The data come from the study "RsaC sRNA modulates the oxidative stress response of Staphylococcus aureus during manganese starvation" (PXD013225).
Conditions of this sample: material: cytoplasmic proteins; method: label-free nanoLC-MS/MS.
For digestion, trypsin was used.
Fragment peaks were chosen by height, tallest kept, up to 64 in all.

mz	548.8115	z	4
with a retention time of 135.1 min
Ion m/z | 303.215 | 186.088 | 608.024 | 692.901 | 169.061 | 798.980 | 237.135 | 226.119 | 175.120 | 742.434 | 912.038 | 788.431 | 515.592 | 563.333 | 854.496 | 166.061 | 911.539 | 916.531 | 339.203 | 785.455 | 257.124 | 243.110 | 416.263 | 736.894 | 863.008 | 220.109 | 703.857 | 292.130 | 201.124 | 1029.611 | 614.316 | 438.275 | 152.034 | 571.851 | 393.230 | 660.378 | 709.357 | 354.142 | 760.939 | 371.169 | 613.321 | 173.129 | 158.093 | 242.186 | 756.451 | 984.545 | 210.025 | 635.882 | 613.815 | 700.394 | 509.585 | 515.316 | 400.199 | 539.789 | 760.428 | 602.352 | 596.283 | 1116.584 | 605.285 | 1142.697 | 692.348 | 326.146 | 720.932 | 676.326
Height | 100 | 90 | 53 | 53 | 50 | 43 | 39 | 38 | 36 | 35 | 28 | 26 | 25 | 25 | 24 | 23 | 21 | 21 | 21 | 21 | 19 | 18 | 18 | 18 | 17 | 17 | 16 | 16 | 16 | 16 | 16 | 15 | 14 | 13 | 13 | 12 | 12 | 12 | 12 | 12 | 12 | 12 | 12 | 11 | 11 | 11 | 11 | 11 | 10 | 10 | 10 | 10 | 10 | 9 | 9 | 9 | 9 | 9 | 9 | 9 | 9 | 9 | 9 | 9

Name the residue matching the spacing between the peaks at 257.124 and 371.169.
The interval measures 114.045 and matches asparagine (N), residue mass 114.043.

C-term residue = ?
R, arginine.

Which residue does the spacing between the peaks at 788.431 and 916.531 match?
For a gap of 128.100, the match is lysine (K), with residue mass 128.095.

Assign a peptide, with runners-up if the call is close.
GQANPQLVNQLLKQELDKR
Assignment confidence: 99%

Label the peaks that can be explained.
158.093: a2; 169.061: b2-NH3; 175.120: y1; 186.088: b2; 226.119: PQ internal; 242.186: LK internal; 243.110: NQ internal; 257.124: b3; 303.215: y2; 339.203: PQL internal; 354.142: b4-NH3; 371.169: b4; 438.275: PQLV internal; 515.316: y8^2; 563.333: y9-NH3^2; 571.851: y9^2; 596.283: b6; 608.024: y15^3; 635.882: y10^2; 660.378: y5; 692.348: b7-NH3; 692.901: y11^2; 742.434: y12^2; 788.431: y6; 798.980: y13^2; 854.496: y14-NH3^2; 863.008: y14^2; 911.539: y15^2; 912.038: y15^2+i; 916.531: y7; 1029.611: y8; 1142.697: y9

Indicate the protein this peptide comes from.
Aspartyl/glutamyl-tRNA(Asn/Gln) amidotransferase subunit B (gatB, Q9RF06), residues 457 to 475.